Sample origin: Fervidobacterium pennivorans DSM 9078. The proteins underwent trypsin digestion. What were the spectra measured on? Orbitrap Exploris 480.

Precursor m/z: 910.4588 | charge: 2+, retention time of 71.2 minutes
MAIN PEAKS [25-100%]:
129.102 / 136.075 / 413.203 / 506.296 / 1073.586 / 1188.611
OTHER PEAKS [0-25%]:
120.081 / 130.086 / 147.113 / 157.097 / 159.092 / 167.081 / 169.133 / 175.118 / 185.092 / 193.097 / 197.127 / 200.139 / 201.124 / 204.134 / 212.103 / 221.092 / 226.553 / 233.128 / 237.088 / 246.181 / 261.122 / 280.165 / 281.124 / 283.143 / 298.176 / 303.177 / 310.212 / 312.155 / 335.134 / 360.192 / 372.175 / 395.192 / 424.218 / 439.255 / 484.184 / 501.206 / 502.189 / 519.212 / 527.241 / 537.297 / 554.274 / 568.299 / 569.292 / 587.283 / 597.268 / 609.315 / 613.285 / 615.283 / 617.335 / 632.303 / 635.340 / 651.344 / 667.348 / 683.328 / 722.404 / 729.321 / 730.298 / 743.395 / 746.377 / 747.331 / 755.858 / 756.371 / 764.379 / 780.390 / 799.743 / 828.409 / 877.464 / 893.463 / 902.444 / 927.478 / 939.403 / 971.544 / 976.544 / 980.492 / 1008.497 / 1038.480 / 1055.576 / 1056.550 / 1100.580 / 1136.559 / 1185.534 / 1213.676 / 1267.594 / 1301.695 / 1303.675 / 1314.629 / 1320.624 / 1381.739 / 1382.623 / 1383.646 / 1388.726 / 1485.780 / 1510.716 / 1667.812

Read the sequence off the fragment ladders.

For the precursor at m/z 910.4588 in charge state 2+, the neutral mass is 1818.903 Da.

y series | from C-terminus | start H2O + H+ (19.018):
y1 147.113: +128.095 = K
y2 246.181: +99.068 = V
y4 506.296: +260.115 = possibly L/I + M(+15.99), or P + Y (order not shown)
y5 635.340: +129.044 = E
y6 764.379: +129.039 = E
y7 877.464: +113.085 = L/I
y9 1073.586: +196.122 = possibly P + V (order not shown)
y10 1188.611: +115.025 = D
y11 1301.695: +113.084 = L/I
y12 1388.726: +87.031 = S
y13 1485.780: +97.054 = P
Intact peptide (MH+) less the final y ion: 334.13 = a gap, left open

Starting from a proton (1.007), the b series reads from the N-terminus:
b2 221.092: +220.085 = possibly G + Y (order not shown)
b3 335.134: +114.042 = N
b? 632.303: +297.169 = a gap, left open
b? 747.331: +115.028 = D
b? 1314.629: +567.298 = a gap, left open

These steps get as far as [220.085 Da]NPSLD[196.122 Da]LEE[260.115 Da]VK, leaving the gaps open. L stands for leucine or isoleucine, which have the same mass.

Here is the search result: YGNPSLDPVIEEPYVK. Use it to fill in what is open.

220.085: YG, 220.085 by calculation
196.122: PV, 196.121 by calculation
260.115: PY, 260.116 by calculation
Whole peptide: calculated 1818.904 Da, measured 1818.903.

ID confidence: firm
Interpreted peaks:
mz,ion
129.102,y_1-H2O
130.086,y_1-NH3
136.075,imm(Y)
147.113,y_1
157.097,internal PS-CO
167.081,internal PS-H2O
169.133,internal PV-CO
185.092,internal PS
193.097,a_2
197.127,internal PV
201.124,internal SL
212.103,internal NP
221.092,b_2
233.128,internal PY-CO
246.181,y_2
261.122,internal PY
280.165,internal PSL-H2O
298.176,internal PSL
310.212,internal PVI
312.155,internal DPV
335.134,b_3
360.192,internal PYV
372.175,internal IEE
413.203,internal PSLD
439.255,internal PVIE
501.206,b_5-H2O
502.189,b_5-NH3
506.296,y_4
537.297,y_9++
568.299,internal PVIEE
632.303,b_6
635.340,y_5
729.321,b_7-H2O
730.298,b_7-NH3
743.395,y_13++
746.377,y_6-H2O
747.331,b_7
764.379,y_6
877.464,y_7
1055.576,y_9-H2O
1073.586,y_9
1188.611,y_10
1301.695,y_11
1314.629,b_12
1388.726,y_12
1485.780,y_13